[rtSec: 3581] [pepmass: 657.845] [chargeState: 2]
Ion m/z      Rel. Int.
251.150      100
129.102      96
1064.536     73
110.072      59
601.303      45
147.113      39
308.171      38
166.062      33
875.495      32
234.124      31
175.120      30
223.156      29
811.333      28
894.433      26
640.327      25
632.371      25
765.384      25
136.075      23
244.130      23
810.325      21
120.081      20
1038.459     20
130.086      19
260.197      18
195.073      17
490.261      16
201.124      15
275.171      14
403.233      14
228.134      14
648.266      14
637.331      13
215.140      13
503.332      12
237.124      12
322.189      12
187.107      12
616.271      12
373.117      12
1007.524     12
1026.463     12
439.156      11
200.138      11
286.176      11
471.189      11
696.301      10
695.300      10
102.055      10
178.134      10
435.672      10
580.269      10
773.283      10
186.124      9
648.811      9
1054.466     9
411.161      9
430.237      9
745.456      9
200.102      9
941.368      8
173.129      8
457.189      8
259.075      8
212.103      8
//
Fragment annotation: y1 = 147.11, y3 = 275.17, y5 = 403.23, y6 = 490.26, y7 = 637.33, y9 = 765.38, y10 = 894.43, y11 = 1007.52, y12 = 1064.54, y13²⁺ = 601.30, b2 = 251.15, b3 = 308.17, y1-H2O = 129.10, y1-NH3 = 130.09, y2-H2O = 200.14, y2-NH3 = 201.12, a2 = 223.16, AGA internal = 200.10, immonium E = 102.06, immonium H = 110.07, immonium F = 120.08
Rank 1: LHGIEGAFSGAGAK (prob. 99%)
Mods: none
Formula: C58H91N17O18
Bond coverage: 10 of 13
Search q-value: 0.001
Termini: one end was not made by the enzyme
Residues the ladder does not order: G6-A7, G10-A11, G12-A13

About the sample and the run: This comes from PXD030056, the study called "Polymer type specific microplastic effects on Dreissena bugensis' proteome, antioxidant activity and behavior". The analysed material came from Dreissena rostriformis bugensis. Conditions of this sample: material: digestive gland. Protein cleavage by trypsin. The mass spectrometer was Q Exactive HF-X.